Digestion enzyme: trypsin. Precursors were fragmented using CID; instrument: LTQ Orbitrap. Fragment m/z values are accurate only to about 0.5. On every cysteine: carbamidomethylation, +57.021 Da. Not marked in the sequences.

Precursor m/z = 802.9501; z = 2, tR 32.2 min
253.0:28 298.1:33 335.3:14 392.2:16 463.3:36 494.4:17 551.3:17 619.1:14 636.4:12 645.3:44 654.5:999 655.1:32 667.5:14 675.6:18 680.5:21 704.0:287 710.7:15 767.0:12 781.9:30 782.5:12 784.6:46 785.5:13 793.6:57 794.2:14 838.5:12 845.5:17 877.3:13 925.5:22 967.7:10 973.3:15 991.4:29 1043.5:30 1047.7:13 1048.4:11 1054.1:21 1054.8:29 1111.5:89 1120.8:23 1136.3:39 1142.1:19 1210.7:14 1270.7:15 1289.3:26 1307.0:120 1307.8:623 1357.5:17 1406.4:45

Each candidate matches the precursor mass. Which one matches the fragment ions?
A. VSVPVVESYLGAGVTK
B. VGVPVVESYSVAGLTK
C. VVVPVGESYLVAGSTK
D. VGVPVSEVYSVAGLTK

Final answer: C, VVVPVGESYLVAGSTK.

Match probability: 99%
Labelled peaks:
- 298.1: b3
- 463.3: y5
- 645.3: y13-H2O^2+
- 654.5: y13^2+
- 680.5: b7
- 704.0: y14^2+
- 925.5: y9
- 1043.5: b10
- 1054.8: y10
- 1111.5: y11
- 1270.7: b13
- 1307.8: y13